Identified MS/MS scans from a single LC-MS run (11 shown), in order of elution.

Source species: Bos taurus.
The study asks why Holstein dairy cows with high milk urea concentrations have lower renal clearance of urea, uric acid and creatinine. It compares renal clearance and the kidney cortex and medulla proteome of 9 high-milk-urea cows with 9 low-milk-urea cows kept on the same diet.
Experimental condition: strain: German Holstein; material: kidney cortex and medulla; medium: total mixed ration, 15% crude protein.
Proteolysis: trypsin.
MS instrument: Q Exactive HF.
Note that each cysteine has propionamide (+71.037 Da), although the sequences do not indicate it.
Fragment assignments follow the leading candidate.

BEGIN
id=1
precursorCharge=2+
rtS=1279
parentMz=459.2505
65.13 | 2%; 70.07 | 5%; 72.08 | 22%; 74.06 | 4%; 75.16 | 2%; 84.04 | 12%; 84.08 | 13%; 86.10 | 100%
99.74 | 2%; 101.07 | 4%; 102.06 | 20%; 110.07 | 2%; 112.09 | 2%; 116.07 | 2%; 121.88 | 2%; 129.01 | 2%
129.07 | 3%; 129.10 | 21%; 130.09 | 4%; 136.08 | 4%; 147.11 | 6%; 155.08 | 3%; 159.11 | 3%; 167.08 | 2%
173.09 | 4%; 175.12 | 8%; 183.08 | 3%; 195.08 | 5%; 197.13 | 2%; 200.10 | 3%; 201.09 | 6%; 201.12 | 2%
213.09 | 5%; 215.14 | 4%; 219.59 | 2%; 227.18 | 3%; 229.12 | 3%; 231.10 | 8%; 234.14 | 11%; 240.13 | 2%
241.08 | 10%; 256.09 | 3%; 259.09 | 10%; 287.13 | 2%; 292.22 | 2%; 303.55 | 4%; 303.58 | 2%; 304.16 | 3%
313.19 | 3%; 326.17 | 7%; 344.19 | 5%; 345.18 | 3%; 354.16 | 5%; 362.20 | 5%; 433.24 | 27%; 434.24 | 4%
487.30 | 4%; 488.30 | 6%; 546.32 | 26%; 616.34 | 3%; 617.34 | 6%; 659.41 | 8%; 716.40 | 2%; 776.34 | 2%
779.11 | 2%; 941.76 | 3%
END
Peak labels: 86.10 is imm L/I, 433.24 is y4, 546.32 is y5, 129.10 is y1-18, 102.06 is a1, 84.08 is imm K-17, 84.04 is imm E-18, 234.14 is y2, 259.09 is b2, 241.08 is b2-18, 659.41 is y6, 231.10 is a2, 147.11 is y1, 344.19 is y3-18, 354.16 is b3-18, 362.20 is y3, 130.09 is y1-17, 101.07 is imm Q, 345.18 is y3-17, 313.19 is internal-LAQ, 200.10 is internal-AQ, 227.18 is internal-IL, 287.13 is internal-AQS
Potential peptides:
1. EEILAQSK (confidence 0.99)
Mods: none; Elemental formula: C39H68N10O15; Precursor error: -0.1 ppm; Bonds covered: 6 of 7

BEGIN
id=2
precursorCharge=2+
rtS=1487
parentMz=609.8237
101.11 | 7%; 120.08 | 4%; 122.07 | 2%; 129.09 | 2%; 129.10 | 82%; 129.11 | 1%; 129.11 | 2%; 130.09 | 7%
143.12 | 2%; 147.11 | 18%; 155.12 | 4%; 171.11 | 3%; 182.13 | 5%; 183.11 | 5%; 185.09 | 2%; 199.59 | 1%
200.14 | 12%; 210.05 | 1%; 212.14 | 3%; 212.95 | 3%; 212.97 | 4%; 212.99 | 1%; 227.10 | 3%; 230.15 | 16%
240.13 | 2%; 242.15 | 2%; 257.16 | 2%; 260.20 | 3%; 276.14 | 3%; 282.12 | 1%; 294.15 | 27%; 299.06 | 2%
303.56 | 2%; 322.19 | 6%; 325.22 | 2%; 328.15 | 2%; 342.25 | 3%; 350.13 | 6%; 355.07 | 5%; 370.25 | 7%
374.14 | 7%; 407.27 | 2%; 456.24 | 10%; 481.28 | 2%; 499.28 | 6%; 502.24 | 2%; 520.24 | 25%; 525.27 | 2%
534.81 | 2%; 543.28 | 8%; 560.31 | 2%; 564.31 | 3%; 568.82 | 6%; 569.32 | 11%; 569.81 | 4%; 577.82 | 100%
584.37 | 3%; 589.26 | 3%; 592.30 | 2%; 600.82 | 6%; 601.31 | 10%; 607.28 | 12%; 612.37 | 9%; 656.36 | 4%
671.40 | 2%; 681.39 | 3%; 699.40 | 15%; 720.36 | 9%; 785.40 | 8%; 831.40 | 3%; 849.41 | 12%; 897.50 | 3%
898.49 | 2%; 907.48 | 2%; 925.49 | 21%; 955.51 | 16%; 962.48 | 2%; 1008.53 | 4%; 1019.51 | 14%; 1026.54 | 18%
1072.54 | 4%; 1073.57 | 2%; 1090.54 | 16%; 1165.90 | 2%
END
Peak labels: 577.82 is prec-64^2+, 129.10 is y1-18, 294.15 is y2, 520.24 is y4, 925.49 is b9, 147.11 is y1, 1026.54 is y10-64, 955.51 is y9-64, 230.15 is y2-64, 1090.54 is y10, 699.40 is b7, 1019.51 is y9, 607.28 is y5, 849.41 is y7, 200.14 is b2, 456.24 is y4-64, 601.31 is prec-17^2+, 720.36 is y6, 612.37 is b6, 543.28 is y5-64, 101.11 is a1, 130.09 is y1-17, 370.25 is b4, 374.14 is internal-PEM(ox), 600.82 is prec-18^2+, 499.28 is b5, 182.13 is b2-18, 183.11 is b2-17, 1072.54 is b10, 656.36 is y6-64, 227.10 is internal-PE, 681.39 is b7-18, 831.40 is y7-18, 276.14 is y2-18, 171.11 is internal-GL, 589.26 is y5-18, 897.50 is a9, 962.48 is y8, 242.15 is internal-AGL, 240.13 is b3-17, 907.48 is b9-18, 143.12 is internal-GL-28, 502.24 is y4-18, 481.28 is b5-18, 898.49 is y8-64, 185.09 is internal-SP, 257.16 is b3
Potential peptides:
1. KAGLELSPEM(ox)K (confidence 0.99)
Mods: oxidation on M10; Elemental formula: C52H91N13O18S; Precursor error: +0.2 ppm; Bonds covered: 9 of 10

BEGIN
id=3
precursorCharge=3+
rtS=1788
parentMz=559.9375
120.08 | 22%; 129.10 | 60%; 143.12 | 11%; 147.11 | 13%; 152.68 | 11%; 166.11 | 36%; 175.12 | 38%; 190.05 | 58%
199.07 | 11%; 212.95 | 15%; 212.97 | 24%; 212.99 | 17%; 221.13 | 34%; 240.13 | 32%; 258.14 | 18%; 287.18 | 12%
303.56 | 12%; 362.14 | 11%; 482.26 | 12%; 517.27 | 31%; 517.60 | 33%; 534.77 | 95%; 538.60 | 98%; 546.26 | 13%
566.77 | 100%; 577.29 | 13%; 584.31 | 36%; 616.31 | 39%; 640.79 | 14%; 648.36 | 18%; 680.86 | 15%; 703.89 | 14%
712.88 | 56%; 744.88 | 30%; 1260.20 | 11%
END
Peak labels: 566.77 is y9^2+, 538.60 is prec-64^3+, 534.77 is y9-64^2+, 190.05 is b1, 712.88 is y12-64^2+, 616.31 is y10^2+, 175.12 is y1, 584.31 is y10-64^2+, 166.11 is y2^2+, 744.88 is y12^2+, 546.26 is b4, 482.26 is b4-64, 287.18 is y4^2+
Potential peptides:
1. (ac)-M(ox)EKVPGEM(ox)EIERR (confidence 0.99)
Mods: acetylation on the N-terminus, oxidation on M1 and oxidation on M8; Elemental formula: C68H116N20O25S2; Precursor error: +2.7 ppm; Bonds covered: 6 of 12

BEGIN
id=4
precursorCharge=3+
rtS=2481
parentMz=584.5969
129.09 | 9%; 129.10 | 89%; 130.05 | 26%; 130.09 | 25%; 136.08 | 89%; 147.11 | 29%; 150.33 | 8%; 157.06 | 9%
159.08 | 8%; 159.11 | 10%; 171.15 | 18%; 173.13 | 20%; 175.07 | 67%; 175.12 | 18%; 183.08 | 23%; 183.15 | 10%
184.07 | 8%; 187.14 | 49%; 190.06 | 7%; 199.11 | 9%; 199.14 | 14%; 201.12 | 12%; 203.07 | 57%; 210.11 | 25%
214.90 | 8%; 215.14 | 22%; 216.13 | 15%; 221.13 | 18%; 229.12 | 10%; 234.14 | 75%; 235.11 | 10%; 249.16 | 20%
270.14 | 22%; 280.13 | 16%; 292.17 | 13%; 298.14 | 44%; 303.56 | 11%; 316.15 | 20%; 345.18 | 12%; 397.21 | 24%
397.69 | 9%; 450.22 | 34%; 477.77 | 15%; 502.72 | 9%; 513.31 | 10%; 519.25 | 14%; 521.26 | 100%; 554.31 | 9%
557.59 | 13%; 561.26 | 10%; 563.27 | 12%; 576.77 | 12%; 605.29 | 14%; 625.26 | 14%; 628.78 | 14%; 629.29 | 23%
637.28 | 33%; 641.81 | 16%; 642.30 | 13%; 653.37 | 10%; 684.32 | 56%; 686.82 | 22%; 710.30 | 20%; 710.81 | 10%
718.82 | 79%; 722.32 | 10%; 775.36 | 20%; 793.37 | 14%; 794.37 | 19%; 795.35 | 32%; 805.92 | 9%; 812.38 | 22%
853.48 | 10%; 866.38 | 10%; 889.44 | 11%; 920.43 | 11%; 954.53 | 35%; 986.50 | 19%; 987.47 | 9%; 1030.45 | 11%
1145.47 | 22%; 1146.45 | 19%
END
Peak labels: 521.26 is y5, 136.08 is imm Y, 129.10 is y1-18, 718.82 is y12^2+, 234.14 is y2, 175.07 is a2, 203.07 is b2, 684.32 is y6, 298.14 is b3-18, 450.22 is y4, 637.28 is y11^2+, 795.35 is y7-17, 147.11 is y1, 130.09 is y1-17, 812.38 is y7, 686.82 is y12-64^2+, 1145.47 is y10, 775.36 is y13^2+, 710.30 is y12-17^2+, 173.13 is internal-SL-28, 316.15 is b3, 794.37 is y7-18, 216.13 is y2-18, 628.78 is y11-17^2+, 793.37 is b7, 605.29 is y11-64^2+, 292.17 is internal-YK, 563.27 is prec-64^3+, 201.12 is internal-SL, 345.18 is y3-18, 1030.45 is y9, 235.11 is internal-YA, 397.69 is y7-18^2+, 159.08 is internal-AS
Potential peptides:
1. DSLYKDAM(ox)QYASESK (confidence 0.99)
Mods: oxidation on M8; Elemental formula: C74H114N18O29S; Precursor error: -1.8 ppm; Bonds covered: 12 of 14

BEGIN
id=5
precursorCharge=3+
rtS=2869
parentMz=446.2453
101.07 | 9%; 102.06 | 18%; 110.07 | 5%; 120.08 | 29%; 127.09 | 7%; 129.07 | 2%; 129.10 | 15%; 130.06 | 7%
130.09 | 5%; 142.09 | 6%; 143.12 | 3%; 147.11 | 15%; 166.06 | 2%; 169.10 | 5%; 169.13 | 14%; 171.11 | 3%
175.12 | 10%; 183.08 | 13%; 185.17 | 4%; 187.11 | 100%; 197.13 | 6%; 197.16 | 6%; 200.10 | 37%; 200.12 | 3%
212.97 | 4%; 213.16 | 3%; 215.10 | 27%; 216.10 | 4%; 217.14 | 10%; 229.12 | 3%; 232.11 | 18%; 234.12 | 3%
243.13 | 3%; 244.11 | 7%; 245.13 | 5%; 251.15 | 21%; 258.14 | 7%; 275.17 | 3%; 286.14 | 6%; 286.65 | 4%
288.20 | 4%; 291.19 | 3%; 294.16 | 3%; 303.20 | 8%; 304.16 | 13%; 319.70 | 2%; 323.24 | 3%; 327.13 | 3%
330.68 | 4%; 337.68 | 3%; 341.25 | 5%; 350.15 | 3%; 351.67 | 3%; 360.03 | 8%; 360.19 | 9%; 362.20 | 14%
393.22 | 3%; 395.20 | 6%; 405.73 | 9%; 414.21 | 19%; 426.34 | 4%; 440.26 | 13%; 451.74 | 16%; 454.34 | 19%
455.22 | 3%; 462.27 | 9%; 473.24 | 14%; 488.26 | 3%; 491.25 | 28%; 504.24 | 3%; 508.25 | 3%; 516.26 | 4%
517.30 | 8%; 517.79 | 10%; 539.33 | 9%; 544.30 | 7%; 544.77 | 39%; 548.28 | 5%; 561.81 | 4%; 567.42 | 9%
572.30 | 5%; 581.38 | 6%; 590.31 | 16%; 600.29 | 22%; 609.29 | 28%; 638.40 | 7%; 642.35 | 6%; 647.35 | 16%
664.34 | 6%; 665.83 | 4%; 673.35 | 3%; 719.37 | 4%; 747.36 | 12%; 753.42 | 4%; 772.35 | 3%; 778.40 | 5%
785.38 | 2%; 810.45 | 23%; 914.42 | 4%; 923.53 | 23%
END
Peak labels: 187.11 is a2, 215.10 is b2, 923.53 is y9, 810.45 is y8, 147.11 is y1, 129.10 is y1-18, 440.26 is y4, 517.79 is y10-17^2+, 101.07 is imm Q, 539.33 is y5, 405.73 is y8^2+, 462.27 is y9^2+, 517.30 is y10-18^2+, 303.20 is y3, 258.14 is a3, 638.40 is y6, 286.14 is b3, 110.07 is imm H, 130.09 is y1-17, 753.42 is y7, 561.81 is y11^2+, 294.16 is internal-VHG, 393.22 is internal-VVHG, 319.70 is y6^2+
Potential peptides:
1. DVAQLGDVVHGVK (confidence 0.99)
Mods: none; Elemental formula: C58H97N17O19; Precursor error: -0.4 ppm; Bonds covered: 10 of 12
Another precursor seems to contribute: KLVILEGELERAEER (4+, m/z 446.75): 175.12 is y1, 304.16 is y2, 341.25 is b3, 454.34 is b4, 504.24 is y4, 567.42 is b5

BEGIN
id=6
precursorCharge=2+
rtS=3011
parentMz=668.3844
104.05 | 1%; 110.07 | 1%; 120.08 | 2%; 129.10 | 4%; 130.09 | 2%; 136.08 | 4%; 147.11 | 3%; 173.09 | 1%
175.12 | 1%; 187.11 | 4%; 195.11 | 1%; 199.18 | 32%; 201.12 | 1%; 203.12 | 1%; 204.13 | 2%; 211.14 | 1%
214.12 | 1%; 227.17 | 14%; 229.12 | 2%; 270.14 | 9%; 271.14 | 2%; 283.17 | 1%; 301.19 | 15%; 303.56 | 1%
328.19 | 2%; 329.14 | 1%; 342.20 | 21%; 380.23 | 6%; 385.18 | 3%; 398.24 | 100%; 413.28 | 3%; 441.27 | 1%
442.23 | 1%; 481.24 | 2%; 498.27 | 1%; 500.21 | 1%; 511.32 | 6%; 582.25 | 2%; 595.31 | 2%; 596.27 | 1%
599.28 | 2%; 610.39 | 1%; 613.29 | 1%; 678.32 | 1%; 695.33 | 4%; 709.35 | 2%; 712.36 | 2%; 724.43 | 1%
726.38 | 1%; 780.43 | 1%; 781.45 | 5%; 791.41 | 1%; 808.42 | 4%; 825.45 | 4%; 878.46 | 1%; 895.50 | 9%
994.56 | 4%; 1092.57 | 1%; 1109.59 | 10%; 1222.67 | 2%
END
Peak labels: 398.24 is y4, 199.18 is a2, 342.20 is b3, 301.19 is y3, 227.17 is b2, 1109.59 is y11, 895.50 is y9, 380.23 is y4-18, 511.32 is y5, 781.45 is y8, 187.11 is y2-17, 129.10 is y1-18, 825.45 is b8, 808.42 is b8-17, 994.56 is y10, 147.11 is y1, 385.18 is internal-VNGN, 413.28 is a4, 204.13 is y2, 595.31 is b6-17, 709.35 is b7-17, 229.12 is internal-LD, 1222.67 is y12, 130.09 is y1-17, 328.19 is internal-LDV, 329.14 is internal-DVN, 283.17 is y3-18, 724.43 is y7, 441.27 is b4, 214.12 is internal-VN, 610.39 is y6, 726.38 is b7, 211.14 is internal-LP, 195.11 is internal-PP, 1092.57 is y11-17, 201.12 is internal-LD-28, 442.23 is internal-LDVN
Potential peptides:
1. ILDVNGNVLPPGK (confidence 0.99)
Mods: none; Elemental formula: C60H102N16O18; Precursor error: -1.2 ppm; Bonds covered: 12 of 12

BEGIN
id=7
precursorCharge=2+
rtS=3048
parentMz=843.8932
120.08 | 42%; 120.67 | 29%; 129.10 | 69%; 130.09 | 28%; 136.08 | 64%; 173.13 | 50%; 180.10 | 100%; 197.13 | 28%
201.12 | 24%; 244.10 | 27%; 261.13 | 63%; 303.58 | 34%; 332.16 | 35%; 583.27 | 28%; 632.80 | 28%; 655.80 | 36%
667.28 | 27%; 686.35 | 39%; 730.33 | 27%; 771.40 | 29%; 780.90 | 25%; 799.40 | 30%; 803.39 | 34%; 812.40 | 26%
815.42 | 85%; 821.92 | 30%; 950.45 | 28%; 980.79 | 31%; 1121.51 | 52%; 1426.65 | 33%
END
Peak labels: 129.10 is y1-18, 261.13 is b2, 1121.51 is y10, 120.08 is imm F, 332.16 is b3, 803.39 is y7, 1426.65 is y13, 130.09 is y1-17, 197.13 is b2-64, 950.45 is y8
Potential peptides:
1. IM(ox)ASFGNFANDNEIK (confidence 0.90)
Mods: oxidation on M2; Elemental formula: C73H111N19O25S; Precursor error: -0.0 ppm; Bonds covered: 5 of 14

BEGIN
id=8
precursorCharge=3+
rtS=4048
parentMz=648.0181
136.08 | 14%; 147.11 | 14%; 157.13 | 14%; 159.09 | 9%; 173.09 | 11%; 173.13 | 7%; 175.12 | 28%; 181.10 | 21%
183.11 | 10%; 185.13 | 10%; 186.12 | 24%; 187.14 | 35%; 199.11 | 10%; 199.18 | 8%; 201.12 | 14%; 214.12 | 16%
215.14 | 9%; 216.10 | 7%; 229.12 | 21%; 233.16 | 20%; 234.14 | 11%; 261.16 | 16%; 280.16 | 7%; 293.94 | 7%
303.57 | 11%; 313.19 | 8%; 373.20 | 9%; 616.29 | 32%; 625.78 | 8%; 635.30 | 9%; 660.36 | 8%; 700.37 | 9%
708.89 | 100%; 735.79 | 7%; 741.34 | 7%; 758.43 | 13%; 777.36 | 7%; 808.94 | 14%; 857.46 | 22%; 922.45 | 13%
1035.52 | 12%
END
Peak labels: 708.89 is y11^2+, 175.12 is y1, 857.46 is y14^2+, 229.12 is b2, 201.12 is a2, 136.08 is imm Y, 808.94 is y13^2+, 758.43 is y12^2+, 700.37 is y11-17^2+, 660.36 is y10^2+
Potential peptides:
1. LDPTVPPLPFREEIYR (confidence 0.90)
Mods: none; Elemental formula: C91H140N22O25; Precursor error: -1.8 ppm; Bonds covered: 6 of 15

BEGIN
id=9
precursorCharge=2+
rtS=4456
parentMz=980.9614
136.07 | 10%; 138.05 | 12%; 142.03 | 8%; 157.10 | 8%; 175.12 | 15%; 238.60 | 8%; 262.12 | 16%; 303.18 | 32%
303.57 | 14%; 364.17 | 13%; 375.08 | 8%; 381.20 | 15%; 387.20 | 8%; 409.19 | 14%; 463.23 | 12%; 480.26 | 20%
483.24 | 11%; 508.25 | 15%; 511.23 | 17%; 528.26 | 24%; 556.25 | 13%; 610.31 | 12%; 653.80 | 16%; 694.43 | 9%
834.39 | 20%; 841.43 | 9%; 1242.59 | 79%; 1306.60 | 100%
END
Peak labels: 1306.60 is y11, 1242.59 is y11-64, 303.18 is y2, 528.26 is a5, 834.39 is y7, 262.12 is internal-FGG, 653.80 is y11^2+, 175.12 is y1, 381.20 is a4, 409.19 is b4, 556.25 is b5
Potential peptides:
1. FFGGFVPEM(ox)VLTSDDQR (confidence 0.90)
Mods: oxidation on M9; Elemental formula: C88H129N21O28S; Precursor error: +2.3 ppm; Bonds covered: 6 of 16

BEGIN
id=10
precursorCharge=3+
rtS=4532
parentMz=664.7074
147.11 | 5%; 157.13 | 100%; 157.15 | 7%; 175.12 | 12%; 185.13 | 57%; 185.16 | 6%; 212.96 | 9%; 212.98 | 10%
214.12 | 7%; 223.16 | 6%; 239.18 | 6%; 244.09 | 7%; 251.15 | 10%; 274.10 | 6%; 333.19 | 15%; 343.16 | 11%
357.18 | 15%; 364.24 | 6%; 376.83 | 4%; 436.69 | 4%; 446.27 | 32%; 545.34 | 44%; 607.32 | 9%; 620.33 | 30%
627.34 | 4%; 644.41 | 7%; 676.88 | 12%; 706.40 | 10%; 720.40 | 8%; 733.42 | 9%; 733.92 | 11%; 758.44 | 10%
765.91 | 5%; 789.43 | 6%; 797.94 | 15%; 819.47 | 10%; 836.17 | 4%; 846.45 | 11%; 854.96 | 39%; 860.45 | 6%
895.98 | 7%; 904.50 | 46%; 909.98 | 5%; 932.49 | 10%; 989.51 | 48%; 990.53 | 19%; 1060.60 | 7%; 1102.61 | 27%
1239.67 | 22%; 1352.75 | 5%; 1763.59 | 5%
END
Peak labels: 157.13 is a2, 185.13 is b2, 989.51 is y9, 904.50 is y16^2+, 545.34 is y5, 854.96 is y15^2+, 446.27 is y4, 620.33 is y11^2+, 1102.61 is y10, 1239.67 is y11, 797.94 is y14^2+, 357.18 is internal-NEL, 333.19 is y3, 175.12 is y1, 676.88 is y12^2+, 343.16 is internal-VNE, 846.45 is y15-17^2+, 733.92 is y13^2+ iso1, 932.49 is y8, 758.44 is y7, 251.15 is internal-LH, 733.42 is y13^2+, 214.12 is internal-VN, 895.98 is y16-17^2+, 244.09 is internal-NE, 644.41 is y6, 1060.60 is b10, 364.24 is internal-LLH, 789.43 is y14-17^2+, 223.16 is internal-LH-28, 1352.75 is y12
Potential peptides:
1. AIVNELLHLGCNVVIASR (confidence 0.99)
Mods: only the fixed ones; Elemental formula: C87H150N26O25S; Precursor error: +0.9 ppm; Bonds covered: 15 of 17

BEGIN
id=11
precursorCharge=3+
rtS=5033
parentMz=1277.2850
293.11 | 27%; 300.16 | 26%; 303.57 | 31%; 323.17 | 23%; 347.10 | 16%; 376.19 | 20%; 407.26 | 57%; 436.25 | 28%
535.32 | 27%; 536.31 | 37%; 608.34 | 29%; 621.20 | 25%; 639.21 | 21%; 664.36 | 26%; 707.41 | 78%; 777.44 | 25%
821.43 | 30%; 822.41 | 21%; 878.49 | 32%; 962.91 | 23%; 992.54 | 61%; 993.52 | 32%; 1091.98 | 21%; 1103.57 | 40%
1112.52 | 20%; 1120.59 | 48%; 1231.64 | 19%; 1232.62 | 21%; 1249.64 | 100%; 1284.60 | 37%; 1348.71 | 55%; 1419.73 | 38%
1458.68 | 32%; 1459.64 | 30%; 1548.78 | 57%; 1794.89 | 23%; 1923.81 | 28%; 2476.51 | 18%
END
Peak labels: 1249.64 is y10, 707.41 is b7, 992.54 is y8, 407.26 is y3, 1548.78 is y13, 1348.71 is y11, 1120.59 is y9, 1103.57 is b11-18, 1419.73 is y12, 536.31 is y4, 1284.60 is b12, 993.52 is b10, 1458.68 is b13, 878.49 is y7, 608.34 is b6, 436.25 is internal-PPQI, 535.32 is internal-PPQIV, 293.11 is internal-YE, 664.36 is y5, 777.44 is y6, 1232.62 is y10-17, 1231.64 is y10-18, 347.10 is internal-CGD
Potential peptides:
1. ATPPQIVNGDQYCGDYELFVEAVEQNTLQEFLK (confidence 0.99)
Mods: only the fixed ones; Elemental formula: C171H257N41O57S; Precursor error: +3.6 ppm; Bonds covered: 16 of 32